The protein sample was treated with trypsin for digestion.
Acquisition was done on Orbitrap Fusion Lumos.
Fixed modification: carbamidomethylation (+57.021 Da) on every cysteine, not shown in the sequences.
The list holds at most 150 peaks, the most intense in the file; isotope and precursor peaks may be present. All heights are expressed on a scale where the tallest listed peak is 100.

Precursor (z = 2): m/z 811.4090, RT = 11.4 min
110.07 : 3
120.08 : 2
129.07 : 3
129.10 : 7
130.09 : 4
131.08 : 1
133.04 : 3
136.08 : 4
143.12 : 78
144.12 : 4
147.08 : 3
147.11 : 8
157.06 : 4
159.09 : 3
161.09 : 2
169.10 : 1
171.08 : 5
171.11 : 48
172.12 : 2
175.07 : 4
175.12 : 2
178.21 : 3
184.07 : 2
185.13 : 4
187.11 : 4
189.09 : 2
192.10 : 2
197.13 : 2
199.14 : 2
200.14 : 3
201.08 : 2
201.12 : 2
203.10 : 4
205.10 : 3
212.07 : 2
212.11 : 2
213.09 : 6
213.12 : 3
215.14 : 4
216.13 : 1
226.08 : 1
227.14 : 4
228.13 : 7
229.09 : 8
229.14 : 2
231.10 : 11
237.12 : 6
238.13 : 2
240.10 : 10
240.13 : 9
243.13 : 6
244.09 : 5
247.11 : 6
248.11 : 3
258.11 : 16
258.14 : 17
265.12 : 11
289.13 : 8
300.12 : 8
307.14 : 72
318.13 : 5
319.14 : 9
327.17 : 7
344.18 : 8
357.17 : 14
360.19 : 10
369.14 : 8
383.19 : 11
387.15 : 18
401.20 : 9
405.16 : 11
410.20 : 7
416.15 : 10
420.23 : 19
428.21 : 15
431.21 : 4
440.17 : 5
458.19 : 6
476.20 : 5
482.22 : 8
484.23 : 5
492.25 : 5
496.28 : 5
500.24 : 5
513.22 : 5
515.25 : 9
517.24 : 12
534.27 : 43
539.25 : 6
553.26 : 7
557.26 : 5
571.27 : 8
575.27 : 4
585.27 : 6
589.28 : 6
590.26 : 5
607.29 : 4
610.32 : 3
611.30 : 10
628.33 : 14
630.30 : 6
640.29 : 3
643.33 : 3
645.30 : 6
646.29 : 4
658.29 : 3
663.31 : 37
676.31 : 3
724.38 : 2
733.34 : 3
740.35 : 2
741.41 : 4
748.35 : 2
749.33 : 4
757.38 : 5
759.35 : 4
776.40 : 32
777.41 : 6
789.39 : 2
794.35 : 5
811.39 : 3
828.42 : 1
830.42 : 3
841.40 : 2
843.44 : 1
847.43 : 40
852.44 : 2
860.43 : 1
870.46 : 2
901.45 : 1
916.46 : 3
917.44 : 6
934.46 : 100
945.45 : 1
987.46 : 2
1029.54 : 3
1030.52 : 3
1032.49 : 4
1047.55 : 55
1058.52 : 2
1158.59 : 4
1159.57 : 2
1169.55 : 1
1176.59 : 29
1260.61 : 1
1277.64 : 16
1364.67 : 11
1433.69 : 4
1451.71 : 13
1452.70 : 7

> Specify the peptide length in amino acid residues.
Residue count: 15.

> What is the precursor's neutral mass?
Take the m/z, subtract 1.00728, multiply what remains by 2, and you get 1620.803 Da.

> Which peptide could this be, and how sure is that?
AVSSTELSALENICK
Conf.: 0.99

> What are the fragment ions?
147.11 y1, 307.14 y2, 420.23 y3, 534.27 y4, 663.31 y5, 776.40 y6, 847.43 y7, 934.46 y8, 1047.55 y9, 1176.59 y10, 1277.64 y11, 1364.67 y12, 1451.71 y13, 171.11 b2, 258.14 b3, 575.27 b6, 129.10 y1-H2O, 130.09 y1-NH3, 289.13 y2-H2O, 517.24 y4-NH3, 645.30 y5-H2O, 646.29 y5-NH3, 916.46 y8-H2O, 917.44 y8-NH3, 1029.54 y9-H2O, 1030.52 y9-NH3, 1158.59 y10-H2O, 1159.57 y10-NH3, 1260.61 y11-NH3, 1433.69 y13-H2O, 240.13 b3-H2O, 327.17 b4-H2O, 428.21 b5-H2O, 557.26 b6-H2O, 757.38 b8-H2O, 143.12 a2, 147.08 SS-CO internal, 157.06 SS-H2O internal, 161.09 ST-CO internal, 169.10 VS-H2O internal, 171.08 ST-H2O internal, 175.07 SS internal, 185.13 AL internal, 187.11 VS internal, 189.09 ST internal, 200.14 NI-CO internal, 201.12 LS internal, 203.10 TE-CO internal, 213.09 TE-H2O internal, 215.14 EL-CO internal, 226.08 EN-H2O internal, 228.13 NI internal, 231.10 TE internal, 243.13 EL internal, 244.09 EN internal, 300.12 STE-H2O internal, 318.13 STE internal, 344.18 TEL internal, 357.17 LEN internal, 401.20 ELSA internal, 405.16 SSTE internal, 431.21 STEL internal, 133.04 C(cam) immonium, 144.12 a2 13C, 172.12 b2 13C, 229.14 NI internal 13C, 1452.70 y13 13C

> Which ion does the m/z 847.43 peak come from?
m/z 847.43 is identified as y7, representing the last 7 residues (ALENICK), charge 1+.

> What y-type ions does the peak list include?
y1, y2, y3, y4, y5, y6, y7, y8, y9, y10, y11, y12 and y13.

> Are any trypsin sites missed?
None present.